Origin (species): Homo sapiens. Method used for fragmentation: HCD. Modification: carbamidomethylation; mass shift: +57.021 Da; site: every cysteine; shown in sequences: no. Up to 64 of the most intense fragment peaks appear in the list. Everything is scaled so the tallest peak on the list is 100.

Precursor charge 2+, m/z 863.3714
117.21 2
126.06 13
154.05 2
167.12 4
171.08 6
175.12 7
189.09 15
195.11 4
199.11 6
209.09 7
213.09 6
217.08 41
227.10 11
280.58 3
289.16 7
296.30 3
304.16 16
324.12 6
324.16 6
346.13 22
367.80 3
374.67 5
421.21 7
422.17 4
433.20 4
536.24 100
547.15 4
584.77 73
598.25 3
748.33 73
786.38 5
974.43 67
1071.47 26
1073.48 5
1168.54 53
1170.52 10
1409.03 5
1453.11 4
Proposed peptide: SEEPDPPPEPMSEER, 0.99
Formula: C71H108N18O30S
Precursor mass error: +4.8 ppm
Cleavages seen: 9 of 14
Observed mass: 1724.728 Da
Order not shown by the fragments: S1-E2, P4-D5, P8-E9, P10-S12
Peak identities:
167.12 → int PP-CO
175.12 → y1
189.09 → a2
195.11 → int PP
199.11 → int EP-CO
209.09 → int EP-H2O
213.09 → int PD
217.08 → b2
227.10 → int EP
304.16 → y2
324.16 → int PPE
346.13 → b3
421.21 → int PPPE
433.20 → y3
536.24 → y9^2+
584.77 → y10^2+
748.33 → y6
974.43 → y8
1071.47 → y9
1168.54 → y10